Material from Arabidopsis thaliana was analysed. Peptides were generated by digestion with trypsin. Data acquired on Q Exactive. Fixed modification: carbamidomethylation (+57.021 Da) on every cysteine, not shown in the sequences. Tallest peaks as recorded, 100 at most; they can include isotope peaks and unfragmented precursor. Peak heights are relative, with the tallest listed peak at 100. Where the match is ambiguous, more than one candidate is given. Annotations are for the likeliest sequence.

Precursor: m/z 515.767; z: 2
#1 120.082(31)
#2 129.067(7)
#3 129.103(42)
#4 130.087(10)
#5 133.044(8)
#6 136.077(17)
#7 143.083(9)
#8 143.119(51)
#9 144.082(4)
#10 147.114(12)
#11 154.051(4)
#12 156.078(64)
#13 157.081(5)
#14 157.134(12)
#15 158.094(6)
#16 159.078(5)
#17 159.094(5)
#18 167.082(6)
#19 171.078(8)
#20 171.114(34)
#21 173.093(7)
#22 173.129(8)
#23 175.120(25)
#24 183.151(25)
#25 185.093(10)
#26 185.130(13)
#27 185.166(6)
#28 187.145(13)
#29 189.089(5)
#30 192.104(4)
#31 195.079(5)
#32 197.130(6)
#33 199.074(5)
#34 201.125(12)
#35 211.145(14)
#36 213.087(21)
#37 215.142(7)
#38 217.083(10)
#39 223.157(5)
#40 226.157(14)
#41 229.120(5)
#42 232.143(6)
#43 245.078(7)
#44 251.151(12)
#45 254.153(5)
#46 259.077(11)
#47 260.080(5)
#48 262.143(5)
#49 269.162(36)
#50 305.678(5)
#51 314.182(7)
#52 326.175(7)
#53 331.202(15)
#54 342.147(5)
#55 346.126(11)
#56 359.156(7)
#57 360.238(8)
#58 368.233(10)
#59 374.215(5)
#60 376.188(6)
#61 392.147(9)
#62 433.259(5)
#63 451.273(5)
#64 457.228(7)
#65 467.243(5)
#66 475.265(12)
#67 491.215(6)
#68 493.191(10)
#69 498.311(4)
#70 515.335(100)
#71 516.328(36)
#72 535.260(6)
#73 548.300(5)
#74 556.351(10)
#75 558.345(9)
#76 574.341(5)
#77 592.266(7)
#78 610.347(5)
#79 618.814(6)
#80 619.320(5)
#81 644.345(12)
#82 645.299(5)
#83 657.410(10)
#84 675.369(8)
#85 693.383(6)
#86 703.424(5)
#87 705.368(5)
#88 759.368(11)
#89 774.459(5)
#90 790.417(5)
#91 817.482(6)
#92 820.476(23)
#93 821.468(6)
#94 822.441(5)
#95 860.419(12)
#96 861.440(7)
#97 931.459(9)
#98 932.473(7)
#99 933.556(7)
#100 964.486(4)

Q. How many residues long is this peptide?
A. 9 residues long.

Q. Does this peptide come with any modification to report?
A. No reportable modification.

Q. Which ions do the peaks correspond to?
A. y1 156.078, y2 269.162, y3 368.233, y5 644.345, y6 759.368, y7 860.419, y8 931.459, b2 171.114, y2-18 251.151, y8-18^2+ 457.228, b3-18 254.153, b6-18 645.299, a2 143.119, TDE internal 346.126, EFV internal 376.188, DEF internal 392.147, DEFV internal 491.215, immonium F 120.082, y1 M+1 157.081

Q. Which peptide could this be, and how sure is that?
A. VATDEFVLH, 0.99